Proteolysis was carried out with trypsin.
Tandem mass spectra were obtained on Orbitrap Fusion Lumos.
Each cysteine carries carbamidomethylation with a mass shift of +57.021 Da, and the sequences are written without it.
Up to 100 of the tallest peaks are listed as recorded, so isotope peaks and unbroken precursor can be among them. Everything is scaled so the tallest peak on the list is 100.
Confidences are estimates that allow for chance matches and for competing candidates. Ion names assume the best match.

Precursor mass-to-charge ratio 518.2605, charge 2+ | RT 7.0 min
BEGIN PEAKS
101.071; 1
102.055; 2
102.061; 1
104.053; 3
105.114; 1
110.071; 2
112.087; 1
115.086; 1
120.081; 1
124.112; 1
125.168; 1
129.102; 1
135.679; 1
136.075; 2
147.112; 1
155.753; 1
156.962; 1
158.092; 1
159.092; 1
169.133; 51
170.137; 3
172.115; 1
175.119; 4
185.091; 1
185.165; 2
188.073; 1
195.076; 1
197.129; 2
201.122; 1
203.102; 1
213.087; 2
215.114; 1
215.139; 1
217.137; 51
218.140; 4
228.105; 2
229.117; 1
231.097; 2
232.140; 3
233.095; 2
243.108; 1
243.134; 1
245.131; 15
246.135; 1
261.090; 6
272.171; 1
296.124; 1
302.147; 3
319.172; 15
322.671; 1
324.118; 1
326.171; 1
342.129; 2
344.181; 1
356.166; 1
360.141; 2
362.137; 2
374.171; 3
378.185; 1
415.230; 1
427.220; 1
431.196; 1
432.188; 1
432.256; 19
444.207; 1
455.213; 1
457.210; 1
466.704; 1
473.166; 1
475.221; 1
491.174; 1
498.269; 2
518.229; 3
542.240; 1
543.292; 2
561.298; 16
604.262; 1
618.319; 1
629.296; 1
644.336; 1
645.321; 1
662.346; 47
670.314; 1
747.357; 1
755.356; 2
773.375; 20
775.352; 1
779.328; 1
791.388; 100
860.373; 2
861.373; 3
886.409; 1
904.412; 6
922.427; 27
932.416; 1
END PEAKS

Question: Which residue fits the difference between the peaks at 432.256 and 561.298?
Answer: Gap: 129.042 | Match: glutamate (E) | Residue mass: 129.043

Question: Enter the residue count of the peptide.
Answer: Number of residues: 9.

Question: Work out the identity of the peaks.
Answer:
mz,ion
175.119,y1+
232.140,y2+
319.172,y3+
432.256,y4+
561.298,y5+
662.346,y6+
791.388,y7+
922.427,y8+
245.131,b2+
374.171,b3+
475.221,b4+
604.262,b5+
158.092,y1-NH3+
215.114,y2-NH3+
302.147,y3-NH3+
415.230,y4-NH3+
543.292,y5-H2O+
644.336,y6-H2O+
645.321,y6-NH3+
322.671,y6-H2O++
773.375,y7-H2O+
904.412,y8-H2O+
356.166,b3-H2O+
457.210,b4-H2O+
217.137,a2+
201.122,internal-IS
203.102,internal-ET-CO
213.087,internal-ET-H2O
215.139,internal-EI-CO
231.097,internal-ET
233.095,internal-ME-CO
243.134,internal-EI
261.090,internal-ME
326.171,internal-TEI-H2O
342.129,internal-ETE-H2O
344.181,internal-TEI
360.141,internal-ETE
362.137,internal-MET
102.055,Imm-E
104.053,Imm-M
112.087,Imm-R-NH3
218.140,a2+ M+1
246.135,b2+ M+1

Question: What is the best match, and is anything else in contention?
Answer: LMETEISGR 99%

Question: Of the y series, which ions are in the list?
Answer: y1, y2, y3, y4, y5, y6, y7 and y8.

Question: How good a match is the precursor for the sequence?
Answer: Referenced to the computed m/z of 518.2606, the error is -0.2 ppm.